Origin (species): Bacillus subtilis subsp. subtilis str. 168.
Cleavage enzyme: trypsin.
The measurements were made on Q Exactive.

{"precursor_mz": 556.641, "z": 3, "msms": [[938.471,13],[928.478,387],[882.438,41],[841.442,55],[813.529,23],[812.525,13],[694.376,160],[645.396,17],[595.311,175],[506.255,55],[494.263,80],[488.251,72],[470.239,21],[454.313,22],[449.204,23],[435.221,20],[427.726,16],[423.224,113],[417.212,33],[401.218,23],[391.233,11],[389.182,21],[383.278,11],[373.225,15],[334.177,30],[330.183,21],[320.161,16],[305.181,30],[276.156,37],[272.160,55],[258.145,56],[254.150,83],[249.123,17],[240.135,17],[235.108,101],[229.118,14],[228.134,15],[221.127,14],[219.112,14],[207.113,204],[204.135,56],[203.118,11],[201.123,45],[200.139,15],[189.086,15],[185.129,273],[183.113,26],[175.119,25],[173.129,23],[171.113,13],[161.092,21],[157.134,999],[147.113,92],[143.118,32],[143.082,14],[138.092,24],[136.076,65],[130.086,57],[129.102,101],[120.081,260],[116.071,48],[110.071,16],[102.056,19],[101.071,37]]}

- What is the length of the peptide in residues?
  It has 16 residues.

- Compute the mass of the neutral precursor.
  Multiplying (m/z − 1.00728) by 3 gives a neutral mass of 1666.901 Da.

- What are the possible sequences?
  AGNKGKAISFVTAFEK
Probability: 0.99
Other candidates: n/a

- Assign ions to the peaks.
  928.478 (y8), 120.081 (imm F), 595.311 (y5), 694.376 (y6), 423.224 (y3), 129.102 (y1-H2O), 147.113 (y1), 254.150 (AIS-H2O internal), 494.263 (y4), 130.086 (y1-NH3), 258.145 (y2-H2O), 841.442 (y7), 272.160 (AIS internal), 101.071 (a2), 276.156 (y2), 305.181 (b7-H2O^2), 334.177 (SFV internal), 449.204 (TAFE internal), 435.221 (SFVT internal), 102.056 (imm E), 320.161 (TAF internal)